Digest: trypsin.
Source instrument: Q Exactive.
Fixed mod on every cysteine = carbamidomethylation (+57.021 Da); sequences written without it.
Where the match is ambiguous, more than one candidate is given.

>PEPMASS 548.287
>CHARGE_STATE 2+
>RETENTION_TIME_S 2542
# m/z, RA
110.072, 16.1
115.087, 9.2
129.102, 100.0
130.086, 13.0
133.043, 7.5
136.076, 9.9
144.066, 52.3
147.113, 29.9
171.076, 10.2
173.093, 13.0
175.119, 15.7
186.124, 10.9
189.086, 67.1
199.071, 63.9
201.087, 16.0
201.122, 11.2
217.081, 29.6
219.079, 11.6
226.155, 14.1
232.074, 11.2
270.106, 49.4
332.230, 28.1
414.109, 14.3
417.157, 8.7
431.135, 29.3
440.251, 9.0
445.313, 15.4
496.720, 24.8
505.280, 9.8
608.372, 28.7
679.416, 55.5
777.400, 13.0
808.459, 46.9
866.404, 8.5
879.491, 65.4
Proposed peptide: DTAEAYLGKK (prob. 99%)
Modified residues: none | Elemental formula: C48H78N12O17 | Calculated mass: 1094.5608 Da | Explained intensity: 72% | Cleavages seen: 7 of 9 | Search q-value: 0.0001 | Precursor neutral mass: 1094.559 Da | Residues whose order the peaks leave open: D1-T2, G8-K9
Peaks accounted for: y(1)-H2O at 129.102, a(2) at 189.086, y(8) at 879.491, b(2)-H2O at 199.071, y(6) at 679.416, b(3)-H2O at 270.106, y(7) at 808.459, y(1) at 147.113, b(2) at 217.081, y(5) at 608.372, y(3) at 332.230, internal AE at 201.087, y(4) at 445.313, internal TA at 173.093, y(1)-NH3 at 130.086, internal GK at 186.124, Imm-Y at 136.076, y(8)^2 at 440.251, b(4) at 417.157